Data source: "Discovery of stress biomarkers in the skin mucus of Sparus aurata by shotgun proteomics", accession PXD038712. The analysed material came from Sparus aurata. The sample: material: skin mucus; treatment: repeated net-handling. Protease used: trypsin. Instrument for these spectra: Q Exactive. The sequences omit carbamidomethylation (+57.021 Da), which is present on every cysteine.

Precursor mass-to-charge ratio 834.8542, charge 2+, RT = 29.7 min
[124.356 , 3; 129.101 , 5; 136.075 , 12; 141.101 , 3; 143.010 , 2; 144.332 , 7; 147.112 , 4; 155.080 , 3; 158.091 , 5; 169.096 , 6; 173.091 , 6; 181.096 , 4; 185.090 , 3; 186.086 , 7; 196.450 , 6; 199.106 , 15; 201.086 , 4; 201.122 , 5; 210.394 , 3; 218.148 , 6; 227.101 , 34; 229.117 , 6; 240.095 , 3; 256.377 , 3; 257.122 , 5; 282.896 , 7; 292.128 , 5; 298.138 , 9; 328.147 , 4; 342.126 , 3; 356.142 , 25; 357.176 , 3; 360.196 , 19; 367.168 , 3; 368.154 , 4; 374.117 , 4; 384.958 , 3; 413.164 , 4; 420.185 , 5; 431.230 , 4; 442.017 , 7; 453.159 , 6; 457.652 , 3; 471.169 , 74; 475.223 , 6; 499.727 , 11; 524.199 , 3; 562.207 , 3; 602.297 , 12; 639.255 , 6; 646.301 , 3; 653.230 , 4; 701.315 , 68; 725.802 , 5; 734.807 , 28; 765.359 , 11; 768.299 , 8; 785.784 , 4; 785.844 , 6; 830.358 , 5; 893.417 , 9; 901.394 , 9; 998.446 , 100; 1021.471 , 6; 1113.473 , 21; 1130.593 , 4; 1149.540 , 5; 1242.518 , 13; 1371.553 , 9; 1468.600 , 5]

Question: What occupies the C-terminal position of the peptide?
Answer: Arginine [R].

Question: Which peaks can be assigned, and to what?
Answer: 998.446: y10 | 471.169: PEED internal | 701.315: y7 | 227.101: PE internal | 734.807: y14(2+) | 356.142: PEE internal | 1113.473: y11 | 360.196: y4 | 199.106: PE-CO internal | 1242.518: y12 | 499.727: y10(2+) | 1371.553: y13 | 298.138: b3 | 901.394: y9 | 768.299: b7 | 186.086: AGG internal | 475.223: y5 | 639.255: PEEDPA internal | 173.091: a2 | 169.096: AP internal | 158.091: y1-NH3 | 1468.600: y14 | 830.358: y8 | 725.802: y14-H2O(2+) | 413.164: EDPA internal | 201.086: b2 | 653.230: b6-H2O | 374.117: EED internal | 141.101: AP-CO internal | 342.126: EDP internal

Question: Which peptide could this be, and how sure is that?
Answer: EAPEEDPAEPEDAGGR (confident, 99%)